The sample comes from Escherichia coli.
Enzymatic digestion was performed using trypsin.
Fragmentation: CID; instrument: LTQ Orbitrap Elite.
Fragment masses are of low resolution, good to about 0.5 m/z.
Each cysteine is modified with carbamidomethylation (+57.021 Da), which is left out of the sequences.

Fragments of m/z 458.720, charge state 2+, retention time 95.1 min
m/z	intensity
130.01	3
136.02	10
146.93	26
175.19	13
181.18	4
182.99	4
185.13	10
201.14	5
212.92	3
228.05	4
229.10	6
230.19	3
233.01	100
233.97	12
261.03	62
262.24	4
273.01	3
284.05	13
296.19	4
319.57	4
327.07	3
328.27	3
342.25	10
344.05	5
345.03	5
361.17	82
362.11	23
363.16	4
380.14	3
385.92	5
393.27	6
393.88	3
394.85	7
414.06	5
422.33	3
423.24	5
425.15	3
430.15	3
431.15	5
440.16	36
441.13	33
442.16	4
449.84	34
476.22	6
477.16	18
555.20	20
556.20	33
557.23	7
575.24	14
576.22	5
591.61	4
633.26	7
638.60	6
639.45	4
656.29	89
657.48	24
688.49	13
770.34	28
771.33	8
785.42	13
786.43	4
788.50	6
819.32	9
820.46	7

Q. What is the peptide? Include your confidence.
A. PYTDRHQ (near certain, 99%)

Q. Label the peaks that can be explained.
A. [(146.93, "y1"), (284.05, "y2"), (440.16, "y3"), (555.20, "y4"), (656.29, "y5"), (819.32, "y6"), (261.03, "b2"), (362.11, "b3"), (477.16, "b4"), (633.26, "b5"), (770.34, "b6"), (130.01, "y1-NH3"), (423.24, "y3-NH3"), (344.05, "b3-H2O"), (233.01, "a2"), (449.84, "parent-H2O++"), (136.02, "Y immonium"), (363.16, "b3 isotope"), (657.48, "y5 isotope"), (771.33, "b6 isotope")]

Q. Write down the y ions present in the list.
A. y1, y2, y3, y4, y5 and y6.

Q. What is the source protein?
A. Small ribosomal subunit protein bS18 (rpsR, P0A7T9), residues 69 to 75.